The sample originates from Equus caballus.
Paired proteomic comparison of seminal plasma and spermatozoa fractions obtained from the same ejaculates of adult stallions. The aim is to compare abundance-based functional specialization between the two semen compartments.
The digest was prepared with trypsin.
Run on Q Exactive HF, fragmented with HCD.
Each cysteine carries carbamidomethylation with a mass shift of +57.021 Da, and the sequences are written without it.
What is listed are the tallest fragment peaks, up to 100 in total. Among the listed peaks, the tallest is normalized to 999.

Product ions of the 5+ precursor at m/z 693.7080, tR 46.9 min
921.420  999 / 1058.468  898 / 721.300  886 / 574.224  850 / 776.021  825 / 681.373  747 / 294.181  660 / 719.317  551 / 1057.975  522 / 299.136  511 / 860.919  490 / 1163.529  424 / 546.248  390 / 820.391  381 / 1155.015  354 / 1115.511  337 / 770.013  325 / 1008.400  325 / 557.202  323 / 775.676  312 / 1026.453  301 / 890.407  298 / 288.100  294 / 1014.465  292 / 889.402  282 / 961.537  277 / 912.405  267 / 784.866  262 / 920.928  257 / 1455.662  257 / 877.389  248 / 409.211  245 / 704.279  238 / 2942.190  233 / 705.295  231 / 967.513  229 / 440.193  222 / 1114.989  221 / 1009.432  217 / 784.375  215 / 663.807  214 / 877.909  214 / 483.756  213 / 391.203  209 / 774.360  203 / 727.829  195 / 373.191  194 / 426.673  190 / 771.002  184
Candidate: CGENLFMSSIPNSWSDAIQ[Deamidated]NWHDEVHDFK [0.60]; CGENLFMSSIPNSWSDAIQN[Deamidated]WHDEVHDFK [0.35]
Measured neutral mass: 3463.504 Da
Peaks accounted for, taking the likeliest candidate:
294.181 → y2 +FK
409.211 → y3 +D
889.402 → y7
1026.453 → y8 +H
663.807 → y10^2 +NW
1455.662 → y11 +Q[Deamidated]
784.866 → y12^2 +I
820.391 → y13^2 +A
877.909 → y14^2 +D
921.420 → y15^2 +S
1014.465 → y16^2 +W
1057.975 → y17^2 +S
1114.989 → y18^2 +N
1163.529 → y19^2 +P
776.021 → y19^3
574.224 → b5
721.300 → b6 +F
391.203 → y3-H2O
1009.432 → y8-NH3
719.317 → y11-H2O^2
912.405 → y15-H2O^2
1155.015 → y19-NH3^2
557.202 → b5-NH3
704.279 → b6-NH3
1008.400 → b9-H2O
299.136 → internal-PNS
890.407 → y7 13C
1058.468 → y17^2 13C